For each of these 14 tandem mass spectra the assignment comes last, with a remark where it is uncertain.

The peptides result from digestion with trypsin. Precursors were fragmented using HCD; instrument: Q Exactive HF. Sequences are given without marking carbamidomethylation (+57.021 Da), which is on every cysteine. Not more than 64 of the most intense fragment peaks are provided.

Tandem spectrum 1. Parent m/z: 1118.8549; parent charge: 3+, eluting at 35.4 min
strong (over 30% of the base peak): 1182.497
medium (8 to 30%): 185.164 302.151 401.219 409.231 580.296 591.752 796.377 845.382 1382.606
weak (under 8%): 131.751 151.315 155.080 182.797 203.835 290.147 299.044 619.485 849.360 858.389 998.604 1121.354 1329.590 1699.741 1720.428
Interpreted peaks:
ion	m/z
int PG	155.080
a2	185.164
int PGF	302.151
int PGFV	401.219
y3	409.231
y5	580.296
y10^2	591.752
y7	796.377
y10	1182.497
y12	1382.606
y15	1699.741
Putative IDs: {"VIPGFVSQGGDPTGTGAGGPGYSIPCETDGNPHR": "uncertain"}

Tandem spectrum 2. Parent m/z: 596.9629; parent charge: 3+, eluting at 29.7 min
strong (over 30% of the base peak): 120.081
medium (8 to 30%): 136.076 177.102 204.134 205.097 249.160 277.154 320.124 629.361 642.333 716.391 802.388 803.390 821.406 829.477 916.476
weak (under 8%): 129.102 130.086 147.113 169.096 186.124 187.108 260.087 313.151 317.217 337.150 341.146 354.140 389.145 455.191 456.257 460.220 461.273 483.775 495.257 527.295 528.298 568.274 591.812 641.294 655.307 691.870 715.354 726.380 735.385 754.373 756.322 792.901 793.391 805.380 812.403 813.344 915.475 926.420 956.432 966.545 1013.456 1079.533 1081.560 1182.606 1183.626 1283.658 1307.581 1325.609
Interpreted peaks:
ion	m/z
Imm-F	120.081
y1-H2O	129.102
y1-NH3	130.086
y1	147.113
int PA	169.096
a2	177.102
y2-H2O	186.124
y2-NH3	187.108
y2	204.134
b2	205.097
int GDS	260.087
int SPAG	313.151
y3	317.217
b3	320.124
int TDH	354.140
b4-H2O	389.145
int TTDH	455.191
y5	461.273
y10^2	483.775
y12^2	591.812
y7	629.361
y13^2	642.333
y14^2	691.870
y8	716.391
y15-H2O^2	726.380
y15^2	735.385
y16^2	792.901
b16^2	793.391
y17-H2O^2	812.403
y17^2	821.406
y9	829.477
y10	966.545
y11	1081.560
y12	1182.606
y13	1283.658
Putative IDs: {"FGDSVTTDHISPAGSIGK": "secure"}

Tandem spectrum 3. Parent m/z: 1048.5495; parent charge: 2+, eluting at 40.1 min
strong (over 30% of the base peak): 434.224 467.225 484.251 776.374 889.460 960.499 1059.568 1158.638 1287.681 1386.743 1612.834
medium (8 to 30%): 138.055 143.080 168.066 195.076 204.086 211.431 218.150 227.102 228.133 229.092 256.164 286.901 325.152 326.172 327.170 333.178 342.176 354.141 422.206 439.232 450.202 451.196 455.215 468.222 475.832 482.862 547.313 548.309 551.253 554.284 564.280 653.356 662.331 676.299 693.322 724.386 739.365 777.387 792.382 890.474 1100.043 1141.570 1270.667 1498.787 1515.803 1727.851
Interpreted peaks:
ion	m/z
b2	143.080
y2	218.150
int PE	227.102
int LN	228.133
int NN	229.092
b3	256.164
int PEV	326.172
y3	333.178
int LNN	342.176
y4	434.224
int LNNP	439.232
int PEVE	455.215
b5-NH3	467.225
b5	484.251
y5	547.313
int PEVEV	554.284
b6-NH3	564.280
y6	662.331
b7-NH3	693.322
y7	776.374
b8-NH3	792.382
y8	889.460
y9	960.499
y10	1059.568
y11	1158.638
y12-NH3	1270.667
y12	1287.681
y13	1386.743
y14	1515.803
y15	1612.834
Putative IDs: {"AALNNPEVEVVAINDLTDAK": "secure"}

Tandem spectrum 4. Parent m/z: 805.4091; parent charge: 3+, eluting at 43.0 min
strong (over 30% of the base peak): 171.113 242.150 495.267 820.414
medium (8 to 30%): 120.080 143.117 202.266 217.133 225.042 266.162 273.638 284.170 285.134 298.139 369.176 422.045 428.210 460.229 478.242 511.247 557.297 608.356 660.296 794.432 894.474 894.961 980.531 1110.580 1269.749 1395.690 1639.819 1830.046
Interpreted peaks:
ion	m/z
Imm-F	120.080
a2	143.117
b2	171.113
b3	242.150
y2-H2O	266.162
y2	284.170
b5	428.210
y4-NH3	478.242
y4	495.267
b6-H2O	511.247
y5	608.356
int PFSQAE	660.296
y6	794.432
y14^2	820.414
y8	980.531
y12	1395.690
y14	1639.819
Putative IDs: {"VAAADTVFPFSQAESVWLPNHK": "probable"}

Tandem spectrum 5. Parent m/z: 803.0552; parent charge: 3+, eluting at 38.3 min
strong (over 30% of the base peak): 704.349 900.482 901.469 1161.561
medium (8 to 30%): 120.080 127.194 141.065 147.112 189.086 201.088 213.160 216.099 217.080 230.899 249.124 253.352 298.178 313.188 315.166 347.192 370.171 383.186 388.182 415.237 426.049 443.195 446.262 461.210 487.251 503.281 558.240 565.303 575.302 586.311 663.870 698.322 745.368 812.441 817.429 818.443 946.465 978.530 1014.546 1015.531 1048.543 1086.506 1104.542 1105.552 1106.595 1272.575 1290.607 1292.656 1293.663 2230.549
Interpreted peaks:
ion	m/z
y1	147.112
int TS	189.086
int AE	201.088
int VL	213.160
int SQ	216.099
int SE	217.080
int SQV	315.166
y3	347.192
b4-H2O	370.171
b4	388.182
int VLMA	415.237
y4	446.262
b5	487.251
y5	575.302
b6	586.311
y6	704.349
b8-H2O	812.441
y7	817.429
b9	901.469
y8	946.465
y10	1104.542
y10 iso1	1105.552
y11	1161.561
y12-H2O	1272.575
y12	1290.607
Putative IDs: {"ATSQVVLMASEEGGTEIEEVAEK": "secure"}

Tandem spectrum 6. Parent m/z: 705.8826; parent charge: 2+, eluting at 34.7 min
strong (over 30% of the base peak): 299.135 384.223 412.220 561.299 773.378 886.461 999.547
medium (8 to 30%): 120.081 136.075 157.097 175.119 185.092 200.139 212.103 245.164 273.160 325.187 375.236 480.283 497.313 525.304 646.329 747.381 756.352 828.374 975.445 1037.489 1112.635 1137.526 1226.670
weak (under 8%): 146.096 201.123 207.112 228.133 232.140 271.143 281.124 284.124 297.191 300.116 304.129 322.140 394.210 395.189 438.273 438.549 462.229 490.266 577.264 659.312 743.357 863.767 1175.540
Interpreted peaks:
ion	m/z
a2	157.097
y1	175.119
b2	185.092
int NI-CO	200.139
int LS	201.123
int PN	212.103
int NI	228.133
a3	271.143
b3-H2O	281.124
int PDA	284.124
b3	299.135
int PNI	325.187
y3	375.236
a4	384.223
b4-H2O	394.210
b4-NH3	395.189
b4	412.220
int PNII	438.273
y4	490.266
b5	525.304
y5	561.299
y7-NH3	756.352
y7	773.378
y8	886.461
y9	999.547
y10	1112.635
y11	1226.670
Putative IDs: {"SPNIILPDADLSR": "secure"}

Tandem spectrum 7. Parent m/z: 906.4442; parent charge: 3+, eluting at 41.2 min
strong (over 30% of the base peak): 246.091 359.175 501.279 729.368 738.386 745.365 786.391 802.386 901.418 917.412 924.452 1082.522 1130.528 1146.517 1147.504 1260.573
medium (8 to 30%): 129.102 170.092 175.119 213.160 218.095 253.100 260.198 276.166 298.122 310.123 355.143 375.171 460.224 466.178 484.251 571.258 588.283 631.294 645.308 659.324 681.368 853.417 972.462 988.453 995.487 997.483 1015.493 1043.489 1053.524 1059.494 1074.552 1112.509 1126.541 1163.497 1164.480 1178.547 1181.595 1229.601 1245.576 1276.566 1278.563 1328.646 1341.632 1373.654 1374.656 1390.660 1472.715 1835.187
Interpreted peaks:
ion	m/z
y1	175.119
int LV	213.160
a2	218.095
b2	246.091
y2	276.166
b3	359.175
b4	460.224
y4-NH3	484.251
y4	501.279
b6-NH3	571.258
b6	588.283
y5-NH3	631.294
b7	659.324
y6-CH4SO	681.368
y14^2	729.368
y7-CH4SO	738.386
y6	745.365
y7	802.386
y8-CH4SO	853.417
y8	917.412
y9-CH4SO	924.452
y9	988.453
y10-CH4SO	995.487
y10	1059.494
y11-CH4SO	1082.522
y11	1146.517
b12	1147.504
y12-CH4SO	1181.595
y12	1245.576
b13	1260.573
b14	1373.654
b14 iso1	1374.656
b15	1472.715
Putative IDs: {"NMITGAAQMDGGILVVSAADGPM[Oxidation]PQTR": "favoured", "NMITGAAQM[Oxidation]DGGILVVSAADGPMPQTR": "outside chance"}
The peaks do not settle the modification site.

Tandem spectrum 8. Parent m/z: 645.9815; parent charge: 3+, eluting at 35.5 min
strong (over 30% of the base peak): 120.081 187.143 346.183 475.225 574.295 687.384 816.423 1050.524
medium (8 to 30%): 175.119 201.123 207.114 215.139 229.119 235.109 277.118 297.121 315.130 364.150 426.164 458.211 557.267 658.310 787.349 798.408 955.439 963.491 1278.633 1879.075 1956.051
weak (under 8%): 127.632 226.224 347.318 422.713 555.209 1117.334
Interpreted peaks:
ion	m/z
Imm-F	120.081
y1	175.119
a2	187.143
int EV-CO	201.123
int SF-CO	207.114
b2	215.139
int EV	229.119
int SF	235.109
int FE	277.118
int EGQ-H2O	297.121
int EGQ	315.130
y3	346.183
int SFE	364.150
y4	475.225
y5-NH3	557.267
y5	574.295
b6	658.310
y6	687.384
b7	787.349
y7-H2O	798.408
y7	816.423
b9-H2O	955.439
y8	963.491
y9	1050.524
y11	1278.633
Putative IDs: {"TLEEGQEVSFEIVEGNR": "secure"}

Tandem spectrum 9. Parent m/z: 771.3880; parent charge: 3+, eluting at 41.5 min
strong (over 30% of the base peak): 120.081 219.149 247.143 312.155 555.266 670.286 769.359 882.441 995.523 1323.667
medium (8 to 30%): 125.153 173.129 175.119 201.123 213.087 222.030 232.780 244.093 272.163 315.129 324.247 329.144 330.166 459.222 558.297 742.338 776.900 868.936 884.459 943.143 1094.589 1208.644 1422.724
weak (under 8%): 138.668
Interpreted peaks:
ion	m/z
Imm-F	120.081
int TV-CO	173.129
y1	175.119
int TV	201.123
a2	219.149
int NE	244.093
b2	247.143
int TVA	272.163
int VET-H2O	312.155
int ANE	315.129
int VDN	329.144
int VET	330.166
b4-H2O	459.222
y4	555.266
b5-H2O	558.297
y5	670.286
y6	769.359
y15^2	868.936
y7	882.441
y8	995.523
y9	1094.589
y10	1208.644
y11	1323.667
y12	1422.724
Putative IDs: {"FVETVANEVDNVILVDHNER": "secure"}

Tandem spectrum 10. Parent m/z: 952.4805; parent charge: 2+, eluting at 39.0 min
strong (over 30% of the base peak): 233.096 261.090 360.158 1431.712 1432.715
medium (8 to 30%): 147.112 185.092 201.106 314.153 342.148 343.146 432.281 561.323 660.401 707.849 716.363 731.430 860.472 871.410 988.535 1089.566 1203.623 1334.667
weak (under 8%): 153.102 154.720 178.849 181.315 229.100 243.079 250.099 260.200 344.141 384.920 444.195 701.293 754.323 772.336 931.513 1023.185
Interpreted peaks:
ion	m/z
y1	147.112
int PM-CO	201.106
int PM	229.100
a2	233.096
b2-H2O	243.079
y2	260.200
b2	261.090
b3-H2O	342.148
int PMN	343.146
b3	360.158
y4	432.281
y5	561.323
y6	660.401
y14-NH3^2	707.849
y14^2	716.363
y7	731.430
y8	860.472
y9	931.513
y10	988.535
y11	1089.566
y12	1203.623
y13	1334.667
y14	1431.712
y14 iso1	1432.715
Putative IDs: {"EMVLPMNTGAEAVETAIK": "secure"}

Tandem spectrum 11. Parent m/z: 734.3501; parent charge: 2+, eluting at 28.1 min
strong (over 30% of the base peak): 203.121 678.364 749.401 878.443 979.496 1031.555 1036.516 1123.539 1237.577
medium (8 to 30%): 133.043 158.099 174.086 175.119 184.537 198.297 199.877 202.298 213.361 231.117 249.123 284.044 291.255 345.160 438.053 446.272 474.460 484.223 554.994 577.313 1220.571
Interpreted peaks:
ion	m/z
y1	175.119
a2	203.121
b2	231.117
b3	345.160
y4	446.272
y5	577.313
y6	678.364
y7	749.401
y8	878.443
y9	979.496
y10	1036.516
y11	1123.539
y12-NH3	1220.571
y12	1237.577
Putative IDs: {"MVNSGTEATMSALR": "secure"}

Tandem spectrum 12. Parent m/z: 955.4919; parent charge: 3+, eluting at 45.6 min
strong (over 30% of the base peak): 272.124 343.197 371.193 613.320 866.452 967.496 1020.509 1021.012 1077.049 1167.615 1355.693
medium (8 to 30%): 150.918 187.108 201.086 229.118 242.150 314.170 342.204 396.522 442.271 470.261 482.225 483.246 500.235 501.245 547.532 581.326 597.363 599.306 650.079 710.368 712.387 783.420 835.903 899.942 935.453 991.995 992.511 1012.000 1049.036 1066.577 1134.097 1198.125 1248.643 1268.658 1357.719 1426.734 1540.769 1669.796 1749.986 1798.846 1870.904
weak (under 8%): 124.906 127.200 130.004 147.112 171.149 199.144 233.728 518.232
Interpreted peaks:
ion	m/z
y1	147.112
int VV-CO	171.149
int VV	199.144
int AE	201.086
int VE	229.118
int GLA	242.150
b3	272.124
int DVV	314.170
int VEI	342.204
a4	343.197
b4	371.193
b5	470.261
y4	581.326
b6	599.306
y5	710.368
b7	712.387
y7	866.452
y16^2	899.942
y17^2	935.453
y8	967.496
y18^2	991.995
y19-NH3^2	1012.000
y19^2	1020.509
y19^2 iso1	1021.012
y9	1066.577
y20^2	1077.049
y10	1167.615
y22^2	1198.125
y11	1268.658
y12	1355.693
y13	1426.734
y14	1540.769
y15	1669.796
y16	1798.846
Putative IDs: {"VGDVVEIIGLAEENASTTVTGVEMFRK": "secure"}

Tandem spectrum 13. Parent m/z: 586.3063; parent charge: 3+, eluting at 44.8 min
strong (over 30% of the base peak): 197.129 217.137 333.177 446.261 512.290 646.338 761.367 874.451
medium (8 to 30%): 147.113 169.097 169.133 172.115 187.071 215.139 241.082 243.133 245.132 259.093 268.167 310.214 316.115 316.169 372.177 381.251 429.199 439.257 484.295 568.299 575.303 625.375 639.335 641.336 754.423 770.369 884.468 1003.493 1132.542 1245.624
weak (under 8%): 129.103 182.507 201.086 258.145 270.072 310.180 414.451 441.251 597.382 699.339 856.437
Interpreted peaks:
ion	m/z
y1-H2O	129.103
y1	147.113
int AP	169.097
int PV-CO	169.133
int DA	187.071
int PV	197.129
int AE	201.086
int LE-CO	215.139
a2	217.137
int EE-H2O	241.082
int LE	243.133
b2	245.132
y2-H2O	258.145
int EE	259.093
int APV	268.167
int PVL	310.214
int DAE	316.115
b3	316.169
y3	333.177
int LEE	372.177
int IAPV	381.251
int EIDA	429.199
int PVLE	439.257
y4	446.261
a5	484.295
b5	512.290
int PVLEE	568.299
y5	575.303
a6	597.382
b6	625.375
y6	646.338
b7	754.423
y7	761.367
y8-H2O	856.437
y8	874.451
y9	1003.493
y10	1132.542
y11	1245.624
Putative IDs: {"MIAPVLEEIDAELGEK": "secure"}

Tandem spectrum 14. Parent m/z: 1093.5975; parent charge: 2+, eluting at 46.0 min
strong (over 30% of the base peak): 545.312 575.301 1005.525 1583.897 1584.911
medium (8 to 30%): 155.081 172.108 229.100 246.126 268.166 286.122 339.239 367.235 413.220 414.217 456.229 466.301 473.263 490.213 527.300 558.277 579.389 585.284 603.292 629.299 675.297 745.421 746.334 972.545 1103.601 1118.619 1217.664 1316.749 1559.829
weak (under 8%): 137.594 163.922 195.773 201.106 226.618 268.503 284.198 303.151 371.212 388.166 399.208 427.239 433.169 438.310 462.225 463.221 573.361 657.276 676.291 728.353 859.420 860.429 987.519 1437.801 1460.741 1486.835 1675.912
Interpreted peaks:
ion	m/z
int LPG	268.166
int GPM	286.122
int PGIV	367.235
int GPML	399.208
int PYGD	433.169
int PGIVV	466.301
b5	490.213
y5	573.361
a6	575.301
int PGIVVI	579.389
b6-H2O	585.284
b6	603.292
int PYGDLE	675.297
y7	745.421
y9-H2O	987.519
y9	1005.525
y10	1118.619
y11	1217.664
y12	1316.749
y14	1486.835
y15	1583.897
y15 iso1	1584.911
Putative IDs: {"GFGPMLPGIVVIPYGDLEALK": "probable"}